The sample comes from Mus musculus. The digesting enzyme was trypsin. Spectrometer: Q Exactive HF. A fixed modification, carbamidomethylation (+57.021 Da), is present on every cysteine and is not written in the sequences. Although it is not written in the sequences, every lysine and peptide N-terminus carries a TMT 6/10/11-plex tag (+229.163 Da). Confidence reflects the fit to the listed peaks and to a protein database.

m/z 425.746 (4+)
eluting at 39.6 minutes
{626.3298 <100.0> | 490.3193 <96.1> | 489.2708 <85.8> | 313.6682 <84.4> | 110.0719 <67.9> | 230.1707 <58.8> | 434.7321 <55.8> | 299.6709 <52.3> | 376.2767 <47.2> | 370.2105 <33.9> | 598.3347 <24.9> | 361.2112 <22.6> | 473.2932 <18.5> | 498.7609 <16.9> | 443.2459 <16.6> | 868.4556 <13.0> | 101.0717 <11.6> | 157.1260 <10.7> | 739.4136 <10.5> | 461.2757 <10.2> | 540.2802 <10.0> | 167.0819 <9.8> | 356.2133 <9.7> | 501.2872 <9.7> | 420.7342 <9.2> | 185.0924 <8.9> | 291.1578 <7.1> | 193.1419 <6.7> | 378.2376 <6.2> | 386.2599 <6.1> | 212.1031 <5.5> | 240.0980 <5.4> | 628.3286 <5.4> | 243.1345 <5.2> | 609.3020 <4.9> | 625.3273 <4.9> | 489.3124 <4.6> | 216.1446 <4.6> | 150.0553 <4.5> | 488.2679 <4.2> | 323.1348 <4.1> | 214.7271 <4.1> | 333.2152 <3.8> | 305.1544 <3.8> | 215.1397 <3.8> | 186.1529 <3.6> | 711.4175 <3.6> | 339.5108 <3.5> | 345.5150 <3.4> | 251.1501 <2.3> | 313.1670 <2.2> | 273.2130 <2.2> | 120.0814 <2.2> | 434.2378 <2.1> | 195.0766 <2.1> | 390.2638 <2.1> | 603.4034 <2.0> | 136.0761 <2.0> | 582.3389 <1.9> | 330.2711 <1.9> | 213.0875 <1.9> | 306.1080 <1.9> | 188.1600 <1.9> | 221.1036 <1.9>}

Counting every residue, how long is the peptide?
Number of residues: 10.

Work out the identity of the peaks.
* 376.28 = y1 +K
* 490.32 = y2 +N
* 603.40 = y3 +L
* 361.21 = b1 +M
* 489.27 = b2 +Q
* 626.33 = b3 +H
* 313.67 = b3++
* 739.41 = b4 +L
* 370.21 = b4++
* 868.46 = b5 +E
* 434.73 = b5++
* 498.76 = b6++ +Q
* 473.29 = y2-NH3
* 609.30 = b3-NH3
* 305.15 = b3-NH3++
* 540.28 = b7-H2O++
* 333.22 = a1
* 461.28 = a2
* 598.33 = a3
* 711.42 = a4
* 215.14 = int. TL
* 243.13 = int. LE
* 251.15 = int. HL
* 101.07 = Q immonium
* 110.07 = H immonium
* 230.17 = tag ion

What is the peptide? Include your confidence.
MQHLEQTLNK
Posterior probability: 99%